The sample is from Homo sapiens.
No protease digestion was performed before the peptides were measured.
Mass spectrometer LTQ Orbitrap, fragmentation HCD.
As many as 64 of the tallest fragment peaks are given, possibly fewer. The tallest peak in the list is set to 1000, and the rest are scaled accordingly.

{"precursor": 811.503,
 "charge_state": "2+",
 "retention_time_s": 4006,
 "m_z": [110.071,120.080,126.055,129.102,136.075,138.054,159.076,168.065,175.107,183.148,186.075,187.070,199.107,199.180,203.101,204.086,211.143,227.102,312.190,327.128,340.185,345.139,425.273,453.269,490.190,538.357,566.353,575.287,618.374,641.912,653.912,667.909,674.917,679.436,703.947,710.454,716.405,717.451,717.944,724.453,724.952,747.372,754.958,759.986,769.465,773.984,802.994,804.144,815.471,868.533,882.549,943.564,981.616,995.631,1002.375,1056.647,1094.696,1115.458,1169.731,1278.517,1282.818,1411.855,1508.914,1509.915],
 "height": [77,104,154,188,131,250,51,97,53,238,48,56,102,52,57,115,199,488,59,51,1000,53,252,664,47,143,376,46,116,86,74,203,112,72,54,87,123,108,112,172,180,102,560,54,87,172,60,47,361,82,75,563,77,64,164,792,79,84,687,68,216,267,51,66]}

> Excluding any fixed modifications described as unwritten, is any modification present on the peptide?
No, none.

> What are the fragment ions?
y2+ = 175.11 | y7+ = 716.41 | y8+ = 815.47 | y9+ = 943.56 | y10+ = 1056.65 | y11+ = 1169.73 | y12+ = 1282.82 | y12++ = 641.91 | y13+ = 1411.86 | y14+ = 1508.91 | y14++ = 754.96 | b2+ = 211.14 | b3+ = 340.19 | b4+ = 453.27 | b5+ = 566.35 | b6+ = 679.44 | b12++ = 674.92 | b13++ = 724.45 | b14++ = 773.98 | a2+ = 183.15 | a3+ = 312.19 | a4+ = 425.27 | a5+ = 538.36 | prec-NH3++ = 802.99 | internal GT = 159.08 | internal PE-CO = 199.11 | internal PE = 227.10 | b13++ 13C = 724.95 | y14+ 13C = 1509.92

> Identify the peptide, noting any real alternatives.
IPEIIIKVRGTQVVG (99%)

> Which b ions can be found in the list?
b2, b3, b4, b5, b6, b12, b13 and b14.

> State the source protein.
Coagulation factor XIII A chain (F13A1, P00488), residues 630 to 644.

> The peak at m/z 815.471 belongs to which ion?
m/z 815.471 is y8+: the last 8 residues (VRGTQVVG), charge 1+.

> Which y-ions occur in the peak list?
y2, y7, y8, y9, y10, y11, y12, y13 and y14.